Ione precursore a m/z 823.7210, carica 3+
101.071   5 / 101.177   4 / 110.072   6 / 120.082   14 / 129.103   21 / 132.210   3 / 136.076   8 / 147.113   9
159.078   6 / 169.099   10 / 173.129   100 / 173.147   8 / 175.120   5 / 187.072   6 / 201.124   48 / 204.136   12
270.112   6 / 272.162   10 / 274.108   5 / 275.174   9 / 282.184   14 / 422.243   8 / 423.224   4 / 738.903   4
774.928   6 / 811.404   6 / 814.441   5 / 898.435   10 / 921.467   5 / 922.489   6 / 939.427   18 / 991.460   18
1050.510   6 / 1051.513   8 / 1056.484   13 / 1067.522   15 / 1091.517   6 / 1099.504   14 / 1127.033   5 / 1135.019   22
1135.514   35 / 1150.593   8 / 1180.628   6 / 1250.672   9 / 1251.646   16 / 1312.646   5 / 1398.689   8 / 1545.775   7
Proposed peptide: SIASEGESYFSMIKGMDDVFAGK
Posterior probability: 0.99
Chemical formula: C108H165N25O37S2
Calculated mass: 2468.1240 Da
Matched intensity: 72%
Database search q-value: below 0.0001
Source protein: Periplasmic dipeptide transport protein (DEACI_3319, A0A8S0X6L4)
Taxon: Acididesulfobacillus acetoxydans
Fragment ions: 120.082 imm. F, 129.103 y1-H2O, 136.076 imm. Y, 147.113 y1, 159.078 int AS, 173.129 a2, 187.072 int EG, 201.124 b2, 204.136 y2, 272.162 b3, 274.108 int SEG, 275.174 y3, 422.243 y4, 898.435 y16²⁺, 939.427 y9, 991.460 y18²⁺, 1050.510 y10-NH3, 1051.513 y10-NH3 M+1, 1067.522 y10, 1099.504 y20²⁺, 1135.019 y21²⁺, 1135.514 y21²⁺ M+1, 1180.628 y11, 1398.689 y13, 1545.775 y14

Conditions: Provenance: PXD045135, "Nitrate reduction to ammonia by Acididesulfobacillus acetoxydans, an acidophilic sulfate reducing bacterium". Source species: Acididesulfobacillus acetoxydans. The sample: strain: DSM 29876; material: cells; medium: anoxic basal medium with glycerol and yeast extract; time: mid-exponential phase; treatment: nitrate as electron acceptor (20 mM nitrate). Protein digestion was performed with trypsin. Measured on Orbitrap Exploris 480 (HCD).